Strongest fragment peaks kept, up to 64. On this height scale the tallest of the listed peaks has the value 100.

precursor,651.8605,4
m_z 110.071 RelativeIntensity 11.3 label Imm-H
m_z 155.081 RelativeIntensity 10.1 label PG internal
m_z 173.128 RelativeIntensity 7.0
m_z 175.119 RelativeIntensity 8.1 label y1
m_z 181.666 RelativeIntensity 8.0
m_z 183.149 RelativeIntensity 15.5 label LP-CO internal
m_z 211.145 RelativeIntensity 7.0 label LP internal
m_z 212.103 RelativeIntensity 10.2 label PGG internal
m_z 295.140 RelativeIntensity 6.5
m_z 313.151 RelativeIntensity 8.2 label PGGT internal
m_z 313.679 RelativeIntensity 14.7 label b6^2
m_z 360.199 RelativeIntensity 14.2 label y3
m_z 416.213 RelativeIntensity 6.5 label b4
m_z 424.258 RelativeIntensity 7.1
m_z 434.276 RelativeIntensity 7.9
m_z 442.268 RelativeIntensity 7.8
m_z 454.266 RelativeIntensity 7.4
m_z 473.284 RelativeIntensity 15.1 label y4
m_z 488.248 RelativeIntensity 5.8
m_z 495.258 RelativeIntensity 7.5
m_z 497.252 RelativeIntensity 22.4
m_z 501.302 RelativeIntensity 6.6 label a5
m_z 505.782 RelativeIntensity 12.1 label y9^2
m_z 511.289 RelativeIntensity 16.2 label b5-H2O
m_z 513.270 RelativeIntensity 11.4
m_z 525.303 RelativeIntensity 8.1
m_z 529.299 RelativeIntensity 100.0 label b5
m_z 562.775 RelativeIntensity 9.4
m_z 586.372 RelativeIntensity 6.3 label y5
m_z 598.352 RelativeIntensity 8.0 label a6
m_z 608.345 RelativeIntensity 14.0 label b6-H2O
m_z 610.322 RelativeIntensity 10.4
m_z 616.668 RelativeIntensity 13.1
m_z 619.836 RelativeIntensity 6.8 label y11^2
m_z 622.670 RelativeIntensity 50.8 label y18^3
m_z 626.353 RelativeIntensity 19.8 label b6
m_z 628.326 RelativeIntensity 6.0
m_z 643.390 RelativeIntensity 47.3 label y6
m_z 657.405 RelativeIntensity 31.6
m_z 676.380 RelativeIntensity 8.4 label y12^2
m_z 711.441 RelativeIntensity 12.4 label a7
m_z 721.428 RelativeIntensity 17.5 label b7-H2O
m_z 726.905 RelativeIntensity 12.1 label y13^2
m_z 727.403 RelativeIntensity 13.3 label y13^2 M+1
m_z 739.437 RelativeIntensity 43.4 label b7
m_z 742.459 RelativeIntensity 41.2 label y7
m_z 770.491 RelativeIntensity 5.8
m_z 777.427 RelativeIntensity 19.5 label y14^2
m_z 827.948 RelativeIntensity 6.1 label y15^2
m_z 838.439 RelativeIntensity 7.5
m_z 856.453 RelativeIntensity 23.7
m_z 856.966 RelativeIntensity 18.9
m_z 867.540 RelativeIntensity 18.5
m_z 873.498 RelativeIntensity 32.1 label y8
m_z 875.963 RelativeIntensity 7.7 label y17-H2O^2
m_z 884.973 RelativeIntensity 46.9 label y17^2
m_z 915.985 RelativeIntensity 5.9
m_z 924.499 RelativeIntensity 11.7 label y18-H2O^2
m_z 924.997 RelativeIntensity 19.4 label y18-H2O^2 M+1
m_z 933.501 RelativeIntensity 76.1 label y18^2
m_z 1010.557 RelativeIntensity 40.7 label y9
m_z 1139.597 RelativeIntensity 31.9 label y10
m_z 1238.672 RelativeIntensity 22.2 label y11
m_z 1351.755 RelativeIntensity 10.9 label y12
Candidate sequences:
- DKATLPLPGGTTTLVEHMVGILGQR - 99%
Mods: none
Formula: C114H194N32O35S
Bond coverage: 19 of 24
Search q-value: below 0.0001
Source protein: Probable molybdenum cofactor guanylyltransferase (mobA, P9WJQ9)
Protein positions: 27-51
Protein's organism: Mycobacterium tuberculosis
Precursor neutral mass: 2603.413 Da
Order not shown by the fragments: D1-T4, G23-Q24

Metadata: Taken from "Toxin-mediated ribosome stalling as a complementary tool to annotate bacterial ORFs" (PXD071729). Biological source: Mycobacterium tuberculosis H37Rv. Peptides were produced with trypsin as the protease. MS/MS acquired on Orbitrap Eclipse.